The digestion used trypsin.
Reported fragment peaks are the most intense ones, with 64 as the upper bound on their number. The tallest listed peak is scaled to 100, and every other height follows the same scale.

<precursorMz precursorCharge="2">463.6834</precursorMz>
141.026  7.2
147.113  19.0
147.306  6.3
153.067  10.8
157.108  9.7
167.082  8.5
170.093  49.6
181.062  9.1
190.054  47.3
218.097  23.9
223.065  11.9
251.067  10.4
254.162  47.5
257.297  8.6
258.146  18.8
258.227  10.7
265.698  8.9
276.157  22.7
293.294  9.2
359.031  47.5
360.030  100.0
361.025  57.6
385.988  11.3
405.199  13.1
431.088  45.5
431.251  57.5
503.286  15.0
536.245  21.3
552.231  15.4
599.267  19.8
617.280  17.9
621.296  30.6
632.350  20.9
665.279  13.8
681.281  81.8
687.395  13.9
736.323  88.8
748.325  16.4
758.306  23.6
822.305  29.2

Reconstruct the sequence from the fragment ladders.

From precursor m/z 463.6834 and charge 2+, the neutral mass comes to 925.352 Da.

Series: y; read from: C-terminus; start: water plus a proton (19.018):
y1 147.113: +128.095 = K
y2 276.157: +129.044 = E
y3 405.199: +129.042 = E
y4 552.231: +147.032 = M(+15.99)
y5 681.281: +129.050 = E
Last y -> MH+ (whole peptide): 245.08 = a gap, perhaps M + N

Sequence with mass gaps: (245.08 Da)EM[+15.9949]EEK.

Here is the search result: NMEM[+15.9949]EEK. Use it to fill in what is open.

- NM: calculated 245.083, observed 245.08
Whole peptide: calculated 925.352 Da, measured 925.352.

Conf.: highly likely, 90%
Alternatives: NM[+15.9949]EMEEK (less likely, 5%)
Fragment matches (top candidate): 681.281 is y5, 218.097 is a2, 276.157 is y2, 147.113 is y1, 258.146 is y2-H2O, 617.280 is y5-CH4SO, 748.325 is y6-CH4SO, 552.231 is y4, 405.199 is y3